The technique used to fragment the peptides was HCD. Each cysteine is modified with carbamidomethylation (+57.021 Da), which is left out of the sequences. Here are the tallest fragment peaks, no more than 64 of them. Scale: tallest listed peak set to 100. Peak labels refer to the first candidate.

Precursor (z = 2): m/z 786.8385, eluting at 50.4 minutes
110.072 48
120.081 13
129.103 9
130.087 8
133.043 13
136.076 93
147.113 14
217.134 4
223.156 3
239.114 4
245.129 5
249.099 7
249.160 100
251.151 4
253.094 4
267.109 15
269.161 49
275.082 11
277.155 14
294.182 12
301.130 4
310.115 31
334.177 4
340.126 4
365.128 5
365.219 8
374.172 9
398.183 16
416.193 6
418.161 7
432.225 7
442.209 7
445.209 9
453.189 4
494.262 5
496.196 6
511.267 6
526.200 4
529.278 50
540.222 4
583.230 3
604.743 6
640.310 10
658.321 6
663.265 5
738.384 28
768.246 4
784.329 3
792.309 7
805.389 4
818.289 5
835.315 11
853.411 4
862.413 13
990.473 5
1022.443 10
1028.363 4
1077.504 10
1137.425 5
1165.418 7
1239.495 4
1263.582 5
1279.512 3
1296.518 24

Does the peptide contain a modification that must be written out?
No modification to report.

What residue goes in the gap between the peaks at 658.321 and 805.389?
Here the gap is 147.068, a match for phenylalanine (F) with its residue mass of 147.068.

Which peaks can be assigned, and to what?
110.072 (immonium H), 120.081 (immonium F), 133.043 (immonium C(cam)), 136.076 (immonium Y), 249.160 (a2), 251.151 (y2-18), 269.161 (y2), 275.082 (int. GGC), 277.155 (b2), 301.130 (int. YH), 334.177 (b3), 365.128 (int. CGF), 374.172 (int. FEP), 398.183 (int. PYH), 432.225 (y3), 511.267 (y4-18), 529.278 (y4), 640.310 (y5-18), 658.321 (y5), 805.389 (y6), 862.413 (y7), 1022.443 (y8), 1239.495 (y10), 1296.518 (y11)

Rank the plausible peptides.
YIGGCCGFEPYHI (99%)

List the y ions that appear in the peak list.
y2, y3, y4, y5, y6, y7, y8, y10 and y11.

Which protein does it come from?
Betaine--homocysteine S-methyltransferase 1 (BHMT, Q93088), residues 295 to 307; the same sequence is also encoded elsewhere (other genes: 1).